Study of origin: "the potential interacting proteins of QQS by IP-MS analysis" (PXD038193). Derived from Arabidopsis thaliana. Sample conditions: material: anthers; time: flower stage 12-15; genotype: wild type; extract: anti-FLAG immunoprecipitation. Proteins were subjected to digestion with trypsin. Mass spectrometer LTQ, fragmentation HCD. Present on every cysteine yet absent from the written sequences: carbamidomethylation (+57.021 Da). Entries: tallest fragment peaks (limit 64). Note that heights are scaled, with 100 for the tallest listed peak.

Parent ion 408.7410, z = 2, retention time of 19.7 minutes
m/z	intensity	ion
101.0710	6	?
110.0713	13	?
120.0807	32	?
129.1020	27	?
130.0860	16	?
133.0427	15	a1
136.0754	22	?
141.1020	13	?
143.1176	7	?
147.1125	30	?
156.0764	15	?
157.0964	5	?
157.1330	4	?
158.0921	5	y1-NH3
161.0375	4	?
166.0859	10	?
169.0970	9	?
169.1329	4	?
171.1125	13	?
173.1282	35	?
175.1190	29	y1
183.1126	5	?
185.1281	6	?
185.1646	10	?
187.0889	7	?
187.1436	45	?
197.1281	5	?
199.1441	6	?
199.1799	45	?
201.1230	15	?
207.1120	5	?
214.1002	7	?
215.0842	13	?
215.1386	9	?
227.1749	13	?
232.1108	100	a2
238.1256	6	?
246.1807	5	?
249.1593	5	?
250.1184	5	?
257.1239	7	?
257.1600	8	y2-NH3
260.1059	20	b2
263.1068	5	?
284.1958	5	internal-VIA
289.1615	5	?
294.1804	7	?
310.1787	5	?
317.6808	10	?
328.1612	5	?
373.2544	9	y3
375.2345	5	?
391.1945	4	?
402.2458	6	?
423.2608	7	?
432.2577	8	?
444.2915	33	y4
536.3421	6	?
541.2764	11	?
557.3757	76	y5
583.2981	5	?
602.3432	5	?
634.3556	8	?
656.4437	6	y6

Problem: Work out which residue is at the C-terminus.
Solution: The residue is arginine (R).

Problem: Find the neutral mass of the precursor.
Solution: Taking the proton mass 1.00728 off the m/z and then multiplying by 2 gives 815.467 Da.

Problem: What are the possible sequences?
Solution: CVIAVVR
Reliability: secure
Other candidates: none found